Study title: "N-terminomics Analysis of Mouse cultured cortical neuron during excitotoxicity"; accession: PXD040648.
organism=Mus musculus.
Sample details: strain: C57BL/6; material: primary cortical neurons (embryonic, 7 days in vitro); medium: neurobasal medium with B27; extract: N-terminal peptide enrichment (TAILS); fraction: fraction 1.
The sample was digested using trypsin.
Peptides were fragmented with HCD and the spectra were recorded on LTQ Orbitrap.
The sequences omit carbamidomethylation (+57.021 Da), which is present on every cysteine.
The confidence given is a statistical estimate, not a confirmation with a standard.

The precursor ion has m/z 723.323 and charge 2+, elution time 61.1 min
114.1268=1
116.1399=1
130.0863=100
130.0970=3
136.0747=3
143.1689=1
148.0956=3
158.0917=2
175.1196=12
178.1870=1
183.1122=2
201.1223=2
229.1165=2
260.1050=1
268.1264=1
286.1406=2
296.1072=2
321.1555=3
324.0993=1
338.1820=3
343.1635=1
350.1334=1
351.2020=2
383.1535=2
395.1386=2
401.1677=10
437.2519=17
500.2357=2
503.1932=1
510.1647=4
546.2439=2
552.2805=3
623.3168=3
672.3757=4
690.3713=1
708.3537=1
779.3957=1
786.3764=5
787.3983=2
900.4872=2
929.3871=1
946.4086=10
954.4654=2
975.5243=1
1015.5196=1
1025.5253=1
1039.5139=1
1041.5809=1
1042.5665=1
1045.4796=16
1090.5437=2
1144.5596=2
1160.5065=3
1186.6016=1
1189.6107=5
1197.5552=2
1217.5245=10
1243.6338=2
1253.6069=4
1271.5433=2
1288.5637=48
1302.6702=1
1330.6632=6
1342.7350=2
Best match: (+28.03)-EAGDVCYADVYR (0.90)
Mods: dimethylation on the N-terminus
Chemical formula: C62H92N16O22S
Share of listed intensity explained: 80%
Backbone bonds with an ion: 11 of 11
From protein: Serine/arginine-rich splicing factor 1 (Srsf1, Q6PDM2)
Taxon: Mus musculus
Observed mass: 1444.631 Da
Assignments: y1 (175.12) | y2 (338.18) | y3 (437.25) | y4 (552.28) | y5 (623.32) | y6 (786.38) | y7 (946.41) | y8 (1045.48) | y9 (1160.51) | y10 (1217.52) | y11 (1288.56) | b2 (229.12) | b3 (286.14) | b4 (401.17) | b5 (500.24) | y1-NH3 (158.09) | y2-NH3 (321.16) | y7-NH3 (929.39) | b3-H2O (268.13) | b4-H2O (383.15) | a1 (130.09) | a2 (201.12) | internal VC (260.11) | internal CY-CO (296.11) | internal CY (324.10) | internal AGDV (343.16) | internal YAD (350.13) | internal CYA (395.14) | internal CYAD (510.16) | imm. Y (136.07)